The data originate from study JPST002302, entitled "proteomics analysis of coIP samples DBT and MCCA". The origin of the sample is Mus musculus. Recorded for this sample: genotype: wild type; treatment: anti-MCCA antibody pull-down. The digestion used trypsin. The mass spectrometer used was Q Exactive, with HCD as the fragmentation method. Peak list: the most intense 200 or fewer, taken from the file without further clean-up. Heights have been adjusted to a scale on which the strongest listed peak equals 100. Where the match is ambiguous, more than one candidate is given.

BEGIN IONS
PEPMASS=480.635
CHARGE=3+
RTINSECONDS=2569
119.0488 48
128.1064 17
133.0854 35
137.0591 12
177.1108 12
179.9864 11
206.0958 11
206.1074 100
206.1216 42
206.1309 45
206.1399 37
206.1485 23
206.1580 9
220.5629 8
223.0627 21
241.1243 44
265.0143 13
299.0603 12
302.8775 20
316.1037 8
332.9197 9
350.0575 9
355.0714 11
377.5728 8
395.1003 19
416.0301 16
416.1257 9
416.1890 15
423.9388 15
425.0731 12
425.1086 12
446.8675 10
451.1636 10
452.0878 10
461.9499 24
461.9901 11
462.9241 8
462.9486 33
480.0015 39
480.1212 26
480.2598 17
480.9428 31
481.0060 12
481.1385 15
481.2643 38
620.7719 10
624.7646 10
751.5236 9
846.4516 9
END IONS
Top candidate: unknown
Precursor neutral mass: 1438.883 Da